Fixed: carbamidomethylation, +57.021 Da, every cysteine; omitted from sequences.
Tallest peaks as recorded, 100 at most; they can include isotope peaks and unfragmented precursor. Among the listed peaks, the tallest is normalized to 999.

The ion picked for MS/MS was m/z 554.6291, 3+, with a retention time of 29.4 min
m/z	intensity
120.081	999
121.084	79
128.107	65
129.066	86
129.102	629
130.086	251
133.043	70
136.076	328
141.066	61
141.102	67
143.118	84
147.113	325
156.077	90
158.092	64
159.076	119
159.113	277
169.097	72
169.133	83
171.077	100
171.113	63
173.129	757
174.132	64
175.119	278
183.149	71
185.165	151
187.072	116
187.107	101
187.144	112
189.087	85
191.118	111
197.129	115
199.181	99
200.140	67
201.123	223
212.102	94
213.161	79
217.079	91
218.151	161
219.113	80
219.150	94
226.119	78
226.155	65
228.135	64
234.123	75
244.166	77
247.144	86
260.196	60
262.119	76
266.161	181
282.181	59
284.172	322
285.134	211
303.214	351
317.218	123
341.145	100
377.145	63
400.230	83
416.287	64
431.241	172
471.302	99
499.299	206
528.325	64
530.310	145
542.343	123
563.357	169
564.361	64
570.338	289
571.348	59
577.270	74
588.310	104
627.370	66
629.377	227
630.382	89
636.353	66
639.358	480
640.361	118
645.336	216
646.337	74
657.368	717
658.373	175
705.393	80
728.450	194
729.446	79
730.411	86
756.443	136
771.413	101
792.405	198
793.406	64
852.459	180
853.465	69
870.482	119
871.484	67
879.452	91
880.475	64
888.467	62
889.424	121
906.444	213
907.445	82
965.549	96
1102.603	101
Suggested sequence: VRGSVASVNFDVFHK [99%]
Formula: C75H116N22O21
Calculated monoisotopic mass: 1660.8685 Da
Bond coverage: 11 of 14
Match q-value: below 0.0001
Residues the ladder does not order: V1-S4
Peak assignments:
y1: 147.113
y2: 284.172
y3: 431.241
y4: 530.310
y5: 645.336
y6: 792.405
y7: 906.444
b4: 400.230
b5: 499.299
b6: 570.338
b7: 657.368
b8: 756.443
b9: 870.482
y1-H2O: 129.102
y1-NH3: 130.086
y2-H2O: 266.161
y7-NH3: 889.424
b2-NH3(2+): 120.081
b7-H2O: 639.358
a5: 471.302
a6: 542.343
a7: 629.377
internal NFD: 377.145
a7 M+1: 630.382
b7-H2O M+1: 640.361
y5 M+1: 646.337
b7 M+1: 658.373
y6 M+1: 793.406
b9 M+1: 871.484
y7 M+1: 907.445
Another precursor seems to contribute: TVTDGEAPNEVHIFSLSDKR, charge 4, m/z 554.53; its peaks: y1 175.119, b2 201.123, y2 303.214, y6 705.393, y7 852.459, y8 965.549, y9 1102.603

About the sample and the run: Sample from Echinococcus multilocularis. The sample: material: metacestode vesicle tissue; method: nanoLC C18, Q Exactive, data-dependent label-free. Proteins were subjected to digestion with trypsin. Fragmentation | HCD.